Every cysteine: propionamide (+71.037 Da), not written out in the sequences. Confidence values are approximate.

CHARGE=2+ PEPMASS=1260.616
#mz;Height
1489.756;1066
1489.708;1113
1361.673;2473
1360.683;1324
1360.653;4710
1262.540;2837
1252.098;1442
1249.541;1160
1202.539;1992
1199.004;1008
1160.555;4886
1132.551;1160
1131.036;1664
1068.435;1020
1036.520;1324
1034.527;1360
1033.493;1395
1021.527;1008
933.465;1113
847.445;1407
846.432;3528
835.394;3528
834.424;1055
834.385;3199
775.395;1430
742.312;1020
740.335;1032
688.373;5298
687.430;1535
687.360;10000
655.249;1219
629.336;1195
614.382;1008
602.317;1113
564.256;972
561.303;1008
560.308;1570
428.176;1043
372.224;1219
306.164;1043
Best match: FIIGESQAGEQPTQTVM[+15.9949]PGQVMR (confidence 90%)
PTMs: oxidation on M17
Calculated monoisotopic mass: 2519.2148 Da
Bond coverage: 9 of 22
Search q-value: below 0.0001
Protein: Gephyrin (GPHN, Q9NQX3)
Residues: 388-410
Organism: Homo sapiens
Measured neutral mass: 2519.217 Da
Order taken from the database: F1-E5, S6-Q7, G9-Q11, P12-Q14, P18-V21, M22-R23
Interpreted peaks:
mz,ion
306.164,y(2)
687.360,y(6)
834.385,y(7)
933.465,y(8)
1034.527,y(9)
1360.683,y(12)
560.308,b(5)
775.395,b(7)
846.432,b(8)
1160.555,b(11)
629.336,b(6)-H2O
1252.098,precursor-NH3²⁺

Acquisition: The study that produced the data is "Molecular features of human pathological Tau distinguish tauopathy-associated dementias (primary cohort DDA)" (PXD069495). The sample was prepared from Homo sapiens. Sample details: material: cerebral cortex; clinical group: chronic traumatic encephalopathy; extract: sarkosyl-insoluble fraction. Peptides were generated by digestion with trypsin. Instrument | timsTOF Pro.